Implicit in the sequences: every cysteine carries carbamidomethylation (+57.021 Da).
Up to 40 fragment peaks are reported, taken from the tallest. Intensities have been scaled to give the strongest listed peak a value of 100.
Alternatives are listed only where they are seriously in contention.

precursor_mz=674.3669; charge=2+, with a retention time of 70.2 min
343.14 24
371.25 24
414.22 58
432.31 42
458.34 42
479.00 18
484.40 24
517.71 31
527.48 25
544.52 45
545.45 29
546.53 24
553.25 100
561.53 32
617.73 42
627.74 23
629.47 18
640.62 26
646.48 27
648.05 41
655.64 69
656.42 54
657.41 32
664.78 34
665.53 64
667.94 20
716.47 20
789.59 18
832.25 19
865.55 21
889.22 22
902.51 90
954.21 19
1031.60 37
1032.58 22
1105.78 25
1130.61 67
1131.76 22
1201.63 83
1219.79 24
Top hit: LEQLFRDEVAK (very strong, 99%)
Calculated mass: 1346.7194 Da
Mass error: -0.1 ppm
Bonds covered: 9 of 10
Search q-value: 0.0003
Taxon: Canis lupus
Precursor neutral mass: 1346.719 Da
Order not fixed by the main ion series: F5-R6
Fragment annotation: y5 = 561.53, y9 = 1105.78, y9++ = 553.25, y10++ = 617.73, b3 = 371.25, b4 = 484.40, b7 = 902.51, b8 = 1031.60, b9 = 1130.61, b10 = 1201.63, a3 = 343.14, p-H2O++ = 665.53, b8 13C = 1032.58, b9 13C = 1131.76

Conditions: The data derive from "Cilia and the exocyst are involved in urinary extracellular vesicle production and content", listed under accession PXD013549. Sample source (organism): Canis lupus familiaris. The protease here was trypsin. Measured on LTQ Orbitrap Elite. The fragment scans are low resolution (about ±0.5 m/z).